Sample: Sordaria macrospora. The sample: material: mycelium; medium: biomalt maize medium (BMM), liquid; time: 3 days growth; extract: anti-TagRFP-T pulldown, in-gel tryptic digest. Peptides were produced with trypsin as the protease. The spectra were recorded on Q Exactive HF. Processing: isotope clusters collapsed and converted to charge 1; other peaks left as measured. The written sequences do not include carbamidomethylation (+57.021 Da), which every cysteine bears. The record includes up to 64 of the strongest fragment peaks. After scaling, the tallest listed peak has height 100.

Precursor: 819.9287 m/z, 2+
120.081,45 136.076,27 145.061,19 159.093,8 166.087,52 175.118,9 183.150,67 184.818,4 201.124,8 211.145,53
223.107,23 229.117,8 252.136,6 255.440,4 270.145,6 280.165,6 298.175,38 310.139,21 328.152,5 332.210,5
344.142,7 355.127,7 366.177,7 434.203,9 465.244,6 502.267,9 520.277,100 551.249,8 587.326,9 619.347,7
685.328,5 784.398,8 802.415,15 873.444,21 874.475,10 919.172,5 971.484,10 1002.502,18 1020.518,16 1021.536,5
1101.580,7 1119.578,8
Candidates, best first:
1. VGYNPATVAFVPISGF 99%
Molecular formula: C79H115N17O21
Calculated mass: 1637.8453 Da
Precursor mass error: -1.5 ppm
Bonds covered: 8 of 15
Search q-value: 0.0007
Protein: Elongation factor 1-alpha (TEF, Q09069)
Location: 180-195
Neutral mass: 1637.843 Da
Peptide ends: one end was not made by the enzyme
Order not shown by the fragments: V1-N4, P5-V8, P12-I13
Labelled peaks: 120.081 [imm(F)], 136.076 [imm(Y)], 145.061 [int. SG], 166.087 [y1], 183.150 [int. PI-CO], 201.124 [int. TV], 211.145 [int. PI], 223.107 [y2], 252.136 [int. PAT-H2O], 270.145 [int. PAT], 280.165 [int. PIS-H2O], 298.175 [int. PIS], 310.139 [y3], 434.203 [b4], 502.267 [y5-H2O], 520.277 [y5], 619.347 [y6], 685.328 [b7-H2O], 784.398 [b8-H2O], 802.415 [b8], 873.444 [b9], 1002.502 [b10-H2O], 1020.518 [b10], 1101.580 [b11-H2O], 1119.578 [b11]